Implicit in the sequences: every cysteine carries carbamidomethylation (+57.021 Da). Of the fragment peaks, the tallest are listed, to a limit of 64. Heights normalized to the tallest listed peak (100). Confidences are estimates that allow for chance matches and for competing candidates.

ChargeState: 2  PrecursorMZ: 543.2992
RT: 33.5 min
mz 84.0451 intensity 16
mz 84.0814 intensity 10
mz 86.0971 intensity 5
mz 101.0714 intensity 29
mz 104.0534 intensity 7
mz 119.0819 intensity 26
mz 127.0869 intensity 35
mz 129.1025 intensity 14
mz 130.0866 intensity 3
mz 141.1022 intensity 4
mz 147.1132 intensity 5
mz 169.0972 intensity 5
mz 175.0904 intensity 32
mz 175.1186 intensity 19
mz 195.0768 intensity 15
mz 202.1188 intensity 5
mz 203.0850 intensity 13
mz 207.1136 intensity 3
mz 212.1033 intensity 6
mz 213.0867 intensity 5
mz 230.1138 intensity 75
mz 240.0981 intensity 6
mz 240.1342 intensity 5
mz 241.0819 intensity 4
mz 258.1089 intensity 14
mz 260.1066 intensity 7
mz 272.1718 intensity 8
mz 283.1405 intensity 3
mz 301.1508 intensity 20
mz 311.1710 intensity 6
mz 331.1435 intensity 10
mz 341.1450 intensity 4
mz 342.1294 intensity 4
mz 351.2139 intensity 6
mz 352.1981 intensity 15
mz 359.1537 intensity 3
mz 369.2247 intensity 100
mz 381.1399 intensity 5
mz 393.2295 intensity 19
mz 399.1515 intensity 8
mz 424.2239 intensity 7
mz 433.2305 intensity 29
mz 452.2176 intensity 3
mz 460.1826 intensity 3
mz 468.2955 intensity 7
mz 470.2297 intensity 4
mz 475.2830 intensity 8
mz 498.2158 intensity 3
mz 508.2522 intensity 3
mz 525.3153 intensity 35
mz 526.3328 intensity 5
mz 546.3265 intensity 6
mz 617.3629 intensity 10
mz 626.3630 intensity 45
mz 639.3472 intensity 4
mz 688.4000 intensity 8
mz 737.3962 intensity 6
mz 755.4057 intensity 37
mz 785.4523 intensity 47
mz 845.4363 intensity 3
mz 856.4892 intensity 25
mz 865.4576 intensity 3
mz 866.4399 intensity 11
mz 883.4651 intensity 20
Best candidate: TQAPAAASQLK, probability 0.99
Calculated mass: 1084.5877 Da | Precursor error: -3.5 ppm | Explained intensity: 36% | Cleavages seen: 7 of 10 | From protein: Putative lipoprotein (PBR_1047, D8DSW6) | Residues whose order the peaks leave open: T1-Q2, S8-L10
Assigned peaks:
* 147.1132 = y1
* 475.2830 = y4
* 546.3265 = y5
* 617.3629 = y6
* 688.4000 = y7
* 785.4523 = y8
* 393.2295 = y8^2
* 856.4892 = y9
* 230.1138 = b2
* 301.1508 = b3
* 129.1025 = y1-H2O
* 130.0866 = y1-NH3
* 212.1033 = b2-H2O
* 213.0867 = b2-NH3
* 283.1405 = b3-H2O
* 452.2176 = b5-NH3
* 202.1188 = a2
* 240.1342 = internal APA
* 311.1710 = internal APAA
* 84.0451 = imm Q-NH3
* 84.0814 = imm K-NH3
* 86.0971 = imm L/I
* 101.0714 = imm Q
Likely interfering peptide: AMQETGVPPR (2+, m/z 543.27): y1 175.1186, b2 203.0850, y2 272.1718, b3 331.1435, y3 369.2247, y4 468.2955, y5 525.3153, y6 626.3630, y7 755.4057, y8 883.4651

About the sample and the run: Organism: Segatella baroniae B14. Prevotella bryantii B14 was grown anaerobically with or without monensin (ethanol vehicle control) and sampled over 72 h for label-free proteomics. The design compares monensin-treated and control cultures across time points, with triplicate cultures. Sample conditions: strain: B14; material: cells; medium: M2-B. Protease used: trypsin. Setup: Q Exactive HF, HCD.